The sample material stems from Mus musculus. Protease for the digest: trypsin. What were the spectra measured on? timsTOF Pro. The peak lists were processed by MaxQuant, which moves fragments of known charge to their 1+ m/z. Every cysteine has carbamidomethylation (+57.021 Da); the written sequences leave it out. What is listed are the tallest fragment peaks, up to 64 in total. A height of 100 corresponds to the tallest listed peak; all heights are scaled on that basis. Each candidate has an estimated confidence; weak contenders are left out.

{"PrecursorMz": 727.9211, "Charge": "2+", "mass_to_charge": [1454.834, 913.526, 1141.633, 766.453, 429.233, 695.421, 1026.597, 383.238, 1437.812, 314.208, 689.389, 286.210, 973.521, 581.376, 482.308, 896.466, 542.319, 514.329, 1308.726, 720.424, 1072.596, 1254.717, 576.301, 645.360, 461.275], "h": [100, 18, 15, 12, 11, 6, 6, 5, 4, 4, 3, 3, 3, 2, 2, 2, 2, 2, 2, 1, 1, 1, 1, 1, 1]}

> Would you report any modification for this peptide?
Yes, this peptide has lactylation on K1.

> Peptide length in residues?
A total of 12 residues.

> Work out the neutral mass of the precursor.
The value is 1453.828 Da, the product of (m/z − 1.00728) and 2.

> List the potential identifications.
K[+72.0211]LDLFANVVHVK (strong, 90%)

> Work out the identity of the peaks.
286.21	a2
314.21	b2
383.24	y3
429.23	b3
482.31	y4
542.32	b4
581.38	y5
689.39	b5
695.42	y6
766.45	y7
913.53	y8
973.52	b8
1026.60	y9
1072.60	b9
1141.63	y10
1254.72	y11
1308.73	b11
1454.83	p

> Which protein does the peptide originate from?
Isocitrate dehydrogenase [NAD] subunit, mitochondrial (Idh3b, Q91VA7), residues 134 to 145.

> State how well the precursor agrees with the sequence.
The m/z should be 727.9219 in theory, so the error is -1.1 ppm.

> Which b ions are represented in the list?
b2, b3, b4, b5, b8, b9 and b11.

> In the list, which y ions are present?
y3, y4, y5, y6, y7, y8, y9, y10 and y11.